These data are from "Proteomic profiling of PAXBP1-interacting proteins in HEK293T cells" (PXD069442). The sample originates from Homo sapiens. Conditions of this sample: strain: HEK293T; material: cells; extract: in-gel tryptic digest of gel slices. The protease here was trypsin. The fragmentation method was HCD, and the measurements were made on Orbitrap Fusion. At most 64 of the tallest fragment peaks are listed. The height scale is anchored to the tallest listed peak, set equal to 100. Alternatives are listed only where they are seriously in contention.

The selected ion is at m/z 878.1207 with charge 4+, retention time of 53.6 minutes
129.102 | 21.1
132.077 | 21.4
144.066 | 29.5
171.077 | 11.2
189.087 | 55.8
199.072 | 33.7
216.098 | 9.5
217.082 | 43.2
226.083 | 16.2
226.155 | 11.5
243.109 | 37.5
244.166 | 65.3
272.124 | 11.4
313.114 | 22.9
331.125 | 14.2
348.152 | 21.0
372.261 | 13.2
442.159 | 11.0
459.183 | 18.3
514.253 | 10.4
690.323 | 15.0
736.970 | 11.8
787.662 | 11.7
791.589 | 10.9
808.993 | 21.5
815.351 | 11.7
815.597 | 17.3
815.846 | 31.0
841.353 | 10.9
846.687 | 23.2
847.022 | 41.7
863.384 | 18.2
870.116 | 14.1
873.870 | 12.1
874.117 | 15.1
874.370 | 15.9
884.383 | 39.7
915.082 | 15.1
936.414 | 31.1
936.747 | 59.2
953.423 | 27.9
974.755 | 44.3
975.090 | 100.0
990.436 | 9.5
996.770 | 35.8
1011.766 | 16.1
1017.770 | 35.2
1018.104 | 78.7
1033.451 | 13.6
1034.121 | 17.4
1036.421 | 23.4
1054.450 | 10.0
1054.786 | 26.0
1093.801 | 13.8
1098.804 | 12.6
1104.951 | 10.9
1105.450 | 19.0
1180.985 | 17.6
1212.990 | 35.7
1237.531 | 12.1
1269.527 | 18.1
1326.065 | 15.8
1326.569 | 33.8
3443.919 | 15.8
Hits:
#1 DTNQEDGVIISEHGEDEM(ox)DM(ox)ESEKEEEKPK (0.90)
Modifications: oxidation on M18 and oxidation on M20 | Elemental formula: C140H221N37O64S2 | Calculated mass: 3508.4617 Da | Error: -2.3 ppm | Explained intensity: 68% | Backbone bonds with an ion: 13 of 29 | Neutral mass: 3508.454 Da | Residues whose order the peaks leave open: D1-T2, G7-V8, S11-E12, G14-D19, M20-E27, P29-K30
Matched peaks:
* 129.102 = y1-H2O
* 189.087 = a2
* 199.072 = b2-H2O
* 217.082 = b2
* 226.155 = y2-H2O
* 244.166 = y2
* 272.124 = DGV internal
* 313.114 = b3-H2O
* 331.125 = b3
* 372.261 = y3
* 442.159 = b4-NH3
* 459.183 = b4
* 690.323 = y11 2+
* 736.970 = y18 3+
* 808.993 = y20 3+
* 846.687 = y21 3+
* 847.022 = y21 3+ M+1
* 873.870 = precursor-NH3 4+
* 874.117 = precursor-NH3 4+ M+1
* 874.370 = precursor-NH3 4+ M+2
* 884.383 = y22 3+
* 936.414 = y24 3+
* 936.747 = y24 3+ M+1
* 974.755 = y25 3+
* 975.090 = y25 3+ M+1
* 1017.770 = y26 3+
* 1018.104 = y26 3+ M+1
* 1036.421 = y17 2+
* 1104.951 = y18 2+
* 1105.450 = y18 2+ M+1
* 1180.985 = y20-CH4SO 2+
* 1212.990 = y20 2+
* 1237.531 = y21-CH4SO 2+
* 1269.527 = y21 2+
* 1326.065 = y22 2+
* 1326.569 = y22 2+ M+1